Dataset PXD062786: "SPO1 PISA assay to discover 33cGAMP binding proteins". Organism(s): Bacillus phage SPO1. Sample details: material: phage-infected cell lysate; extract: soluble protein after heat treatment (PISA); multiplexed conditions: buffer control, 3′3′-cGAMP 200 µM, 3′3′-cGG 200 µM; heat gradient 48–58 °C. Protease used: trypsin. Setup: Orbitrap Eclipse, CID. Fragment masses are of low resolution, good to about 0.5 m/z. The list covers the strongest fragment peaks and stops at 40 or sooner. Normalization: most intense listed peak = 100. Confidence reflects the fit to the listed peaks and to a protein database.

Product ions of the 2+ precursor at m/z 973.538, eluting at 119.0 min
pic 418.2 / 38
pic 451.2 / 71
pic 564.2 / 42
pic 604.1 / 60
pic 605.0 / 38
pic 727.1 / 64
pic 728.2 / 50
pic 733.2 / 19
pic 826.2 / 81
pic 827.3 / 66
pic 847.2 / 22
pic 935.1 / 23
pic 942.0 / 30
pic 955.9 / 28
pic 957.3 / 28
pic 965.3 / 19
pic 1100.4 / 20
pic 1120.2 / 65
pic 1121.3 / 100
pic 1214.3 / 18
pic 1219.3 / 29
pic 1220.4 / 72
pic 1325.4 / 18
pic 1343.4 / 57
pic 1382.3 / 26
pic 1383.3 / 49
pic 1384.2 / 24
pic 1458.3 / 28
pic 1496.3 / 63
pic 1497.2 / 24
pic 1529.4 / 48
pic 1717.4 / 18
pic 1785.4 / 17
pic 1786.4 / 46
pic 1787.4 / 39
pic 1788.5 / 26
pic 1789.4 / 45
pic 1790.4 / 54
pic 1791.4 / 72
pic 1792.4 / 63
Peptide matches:
1. [TMTpro]-LADENSADVYLK[TMTpro] (99%)
Modified residues: a TMTpro tag on the N-terminus and a TMTpro tag on K12; Elemental formula: C74[13C]14H142N16[15N]4O28; Calculated monoisotopic mass: 1945.0654 Da; Explained intensity: 33%
Annotation:
418.2  b1
451.2  y1
564.2  y2
604.1  b3
727.1  y3
733.2  b4
826.2  y4
847.2  b5
965.3  precursor-NH3²⁺
1120.2  b8
1219.3  b9
1325.4  y9-NH3
1382.3  b10